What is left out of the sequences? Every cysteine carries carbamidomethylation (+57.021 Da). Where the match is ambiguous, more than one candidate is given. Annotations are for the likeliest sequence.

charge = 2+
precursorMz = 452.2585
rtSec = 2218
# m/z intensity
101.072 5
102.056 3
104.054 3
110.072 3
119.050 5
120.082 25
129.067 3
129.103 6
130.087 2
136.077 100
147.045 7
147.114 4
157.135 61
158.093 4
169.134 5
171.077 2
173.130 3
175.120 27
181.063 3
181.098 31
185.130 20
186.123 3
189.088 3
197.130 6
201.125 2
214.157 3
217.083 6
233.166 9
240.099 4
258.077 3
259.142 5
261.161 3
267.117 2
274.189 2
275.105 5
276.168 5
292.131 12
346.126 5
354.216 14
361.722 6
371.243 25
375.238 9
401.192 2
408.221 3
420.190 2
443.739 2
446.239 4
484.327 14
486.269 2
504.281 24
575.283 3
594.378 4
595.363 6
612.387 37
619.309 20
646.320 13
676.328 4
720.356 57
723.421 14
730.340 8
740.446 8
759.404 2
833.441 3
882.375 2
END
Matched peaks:
136.077  imm(Y)
612.387  y5
175.120  y1
371.243  y3
723.421  y6-NH3
484.327  y4
354.216  y3-NH3
292.131  b2
740.446  y6
595.363  y5-NH3
275.105  b2-NH3
101.072  imm(Q)
158.093  y1-NH3
274.189  y2
420.190  b3
Proposed peptide: YQQLPVR, probability 99%
PTMs: none
Molecular formula: C41H66N12O11
Share of listed intensity explained: 40%
Cleavages seen: 6 of 6
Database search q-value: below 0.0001

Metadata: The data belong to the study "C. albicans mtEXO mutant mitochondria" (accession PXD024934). The sample is from Candida albicans. Experimental condition: material: isolated mitochondria; extract: FASP trypsin digest. The proteins had been digested by trypsin. MS instrument: LTQ Orbitrap Elite | fragmentation: HCD.